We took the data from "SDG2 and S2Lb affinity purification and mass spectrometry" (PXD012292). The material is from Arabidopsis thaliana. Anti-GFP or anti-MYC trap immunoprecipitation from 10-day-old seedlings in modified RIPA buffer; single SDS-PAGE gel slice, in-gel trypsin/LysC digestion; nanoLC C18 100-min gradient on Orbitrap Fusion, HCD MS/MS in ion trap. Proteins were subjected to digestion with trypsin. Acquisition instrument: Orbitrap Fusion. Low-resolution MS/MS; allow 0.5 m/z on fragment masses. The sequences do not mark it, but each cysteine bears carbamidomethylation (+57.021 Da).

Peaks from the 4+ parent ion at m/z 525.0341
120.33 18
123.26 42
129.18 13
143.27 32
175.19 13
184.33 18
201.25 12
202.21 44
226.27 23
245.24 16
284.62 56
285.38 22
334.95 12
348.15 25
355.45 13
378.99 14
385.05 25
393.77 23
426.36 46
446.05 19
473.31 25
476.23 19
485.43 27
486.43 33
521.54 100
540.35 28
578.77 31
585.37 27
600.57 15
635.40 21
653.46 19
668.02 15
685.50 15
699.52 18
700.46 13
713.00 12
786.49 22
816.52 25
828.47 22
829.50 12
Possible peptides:
  KPFLVNELDPQYLLHDR [99%]
Modified residues: none
Intensity explained: 40%
Bonds covered: 11 of 16
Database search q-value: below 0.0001
Observed mass: 2096.107 Da
Residues the ladder does not order: K1-P2, F3-L4, P10-Q11, L14-D16
Peaks accounted for: 521.54 [y8(2+)] | 486.43 [b4] | 578.77 [y9(2+)] | 540.35 [y4] | 585.37 [b5] | 816.52 [y6] | 348.15 [y8(3+)] | 226.27 [b2] | 828.47 [b7] | 635.40 [y10(2+) or y5-H2O] | 653.46 [y5] | 699.52 [b6] | 175.19 [y1] | 829.50 [b7+i]